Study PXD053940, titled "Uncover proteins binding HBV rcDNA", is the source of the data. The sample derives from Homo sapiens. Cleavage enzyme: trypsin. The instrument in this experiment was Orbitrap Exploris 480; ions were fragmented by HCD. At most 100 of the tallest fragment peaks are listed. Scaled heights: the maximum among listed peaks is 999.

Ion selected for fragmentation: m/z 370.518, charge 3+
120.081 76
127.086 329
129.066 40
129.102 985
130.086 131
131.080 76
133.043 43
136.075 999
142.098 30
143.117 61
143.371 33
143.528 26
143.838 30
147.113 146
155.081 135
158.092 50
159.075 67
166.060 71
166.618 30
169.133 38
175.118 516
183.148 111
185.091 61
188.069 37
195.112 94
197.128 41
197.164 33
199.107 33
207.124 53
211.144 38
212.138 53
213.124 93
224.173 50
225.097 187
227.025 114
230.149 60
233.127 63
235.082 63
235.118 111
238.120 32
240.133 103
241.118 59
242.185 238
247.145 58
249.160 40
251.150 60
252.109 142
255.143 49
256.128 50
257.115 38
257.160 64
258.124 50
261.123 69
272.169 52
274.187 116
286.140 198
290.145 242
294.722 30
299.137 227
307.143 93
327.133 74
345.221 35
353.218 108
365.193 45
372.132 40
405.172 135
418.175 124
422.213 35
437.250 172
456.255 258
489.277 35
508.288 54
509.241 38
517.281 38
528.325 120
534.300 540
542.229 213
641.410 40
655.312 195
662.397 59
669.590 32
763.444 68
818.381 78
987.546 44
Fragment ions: 175.12 (y1 +R), 290.15 (y2 +D), 405.17 (y3 +D), 542.23 (y4 +H), 655.31 (y5 +L), 818.38 (y6 +Y), 158.09 (y1-NH3), 136.08 (Y immonium)
Candidates, best first:
- KYYLHDDR: very high, 99%
Modifications: none | Monoisotopic mass: 1108.5302 Da | Share of listed intensity explained: 25% | Bond coverage: 6 of 7 | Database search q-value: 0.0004 | Source protein: Thyroid hormone receptor-associated protein 3 (THRAP3, Q9Y2W1) | Location: 879-886 | Protein's organism: Homo sapiens | Stretches of unproven order: K1-Y2